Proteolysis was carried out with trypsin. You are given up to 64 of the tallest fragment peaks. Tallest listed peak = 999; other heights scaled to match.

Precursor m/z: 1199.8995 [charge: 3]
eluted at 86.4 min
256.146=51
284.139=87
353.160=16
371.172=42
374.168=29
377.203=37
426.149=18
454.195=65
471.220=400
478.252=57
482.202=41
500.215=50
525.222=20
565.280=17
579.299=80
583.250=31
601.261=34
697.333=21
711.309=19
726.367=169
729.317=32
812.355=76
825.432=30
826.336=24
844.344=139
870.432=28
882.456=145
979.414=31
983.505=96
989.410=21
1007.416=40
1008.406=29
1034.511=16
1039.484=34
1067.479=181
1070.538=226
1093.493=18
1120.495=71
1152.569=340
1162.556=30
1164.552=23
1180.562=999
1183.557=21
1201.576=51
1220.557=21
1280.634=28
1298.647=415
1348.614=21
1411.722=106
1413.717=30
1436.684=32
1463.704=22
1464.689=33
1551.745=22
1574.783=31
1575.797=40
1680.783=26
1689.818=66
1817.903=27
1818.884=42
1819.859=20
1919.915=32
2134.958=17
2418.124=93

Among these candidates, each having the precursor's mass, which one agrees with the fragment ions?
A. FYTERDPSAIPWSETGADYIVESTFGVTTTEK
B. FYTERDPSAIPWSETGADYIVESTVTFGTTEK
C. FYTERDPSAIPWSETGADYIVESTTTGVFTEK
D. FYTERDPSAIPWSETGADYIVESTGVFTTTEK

Answer: D
Matches among the b and y ions: 17 for A, 16 for B, 15 for C and 20 for D.

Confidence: 0.99
Assigned peaks:
y3: 377.203
y4: 478.252
y5: 579.299
y6: 726.367
y7: 825.432
y8: 882.456
y9: 983.505
y10: 1070.538
y12: 1298.647
y13: 1411.722
y14: 1574.783
y15: 1689.818
y17: 1817.903
y22: 2418.124
b5: 697.333
b6: 812.355
b9: 1067.479
b10: 1180.562
b12: 1463.704
b26^2+: 1436.684
y12-H2O: 1280.634
b8-NH3: 979.414
b10-H2O: 1162.556
a9: 1039.484
a10: 1152.569
internal PW-CO: 256.146
internal PW: 284.139
internal PWS-H2O: 353.160
internal PWS: 371.172
internal PWSE: 500.215
internal PWSET: 601.261
y14 M+1: 1575.797
Probably co-isolated: M[+15.9949]MFVLQDC[+57.0215]QPLVVGGQEYKEDLGTNSGLPPSGN (3+), giving y4 374.168, b3 426.149, y5 471.220, b4 525.222, b16 1819.859